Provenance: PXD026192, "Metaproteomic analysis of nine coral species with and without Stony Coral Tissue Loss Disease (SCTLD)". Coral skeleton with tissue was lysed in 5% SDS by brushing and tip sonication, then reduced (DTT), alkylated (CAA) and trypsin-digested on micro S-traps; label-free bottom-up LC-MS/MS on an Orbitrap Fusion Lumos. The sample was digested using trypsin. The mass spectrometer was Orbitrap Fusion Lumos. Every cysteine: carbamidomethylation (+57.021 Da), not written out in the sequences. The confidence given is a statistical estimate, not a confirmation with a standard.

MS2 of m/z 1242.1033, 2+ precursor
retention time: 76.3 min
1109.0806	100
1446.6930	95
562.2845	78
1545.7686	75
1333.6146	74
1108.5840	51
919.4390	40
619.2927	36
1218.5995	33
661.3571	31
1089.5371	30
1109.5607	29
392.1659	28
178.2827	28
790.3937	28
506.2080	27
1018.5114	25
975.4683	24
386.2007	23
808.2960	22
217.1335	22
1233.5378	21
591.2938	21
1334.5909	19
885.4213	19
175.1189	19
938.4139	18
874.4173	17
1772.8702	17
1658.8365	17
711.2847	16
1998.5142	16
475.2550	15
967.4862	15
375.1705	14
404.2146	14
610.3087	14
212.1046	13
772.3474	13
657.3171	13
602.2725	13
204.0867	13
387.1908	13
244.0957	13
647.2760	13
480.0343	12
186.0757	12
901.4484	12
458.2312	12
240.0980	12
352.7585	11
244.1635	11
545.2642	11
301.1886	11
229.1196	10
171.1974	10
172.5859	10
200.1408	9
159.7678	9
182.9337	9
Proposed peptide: GFDPFM(ox)NLVLDEAVEEVSAQEK
Probability: 0.90
Competing matches: n/a
PTMs: oxidation on M6 | Calculated mass: 2482.1574 Da | Matched intensity: 57% | Bonds covered: 14 of 21 | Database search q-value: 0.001 | Precursor neutral mass: 2482.192 Da
Labelled peaks: 404.2146 [y3 +QEK], 475.2550 [y4 +A], 562.2845 [y5 +S], 661.3571 [y6 +V], 790.3937 [y7 +E], 919.4390 [y8 +E], 1018.5114 [y9 +V], 1089.5371 [y10 +A], 1218.5995 [y11 +E], 1333.6146 [y12 +D], 1446.6930 [y13 +L], 1545.7686 [y14 +V], 1658.8365 [y15 +L], 1772.8702 [y16 +N], 711.2847 [b6], 938.4139 [b8 +NL], 386.2007 [y3-18], 387.1908 [y3-17], 458.2312 [y4-17], 545.2642 [y5-17], 808.2960 [b7-17], 874.4173 [b8-64], 229.1196 [int. LD], 375.1705 [int. M(ox)NL], 392.1659 [int. PFM(ox)], 506.2080 [int. PFM(ox)N], 619.2927 [int. PFM(ox)NL]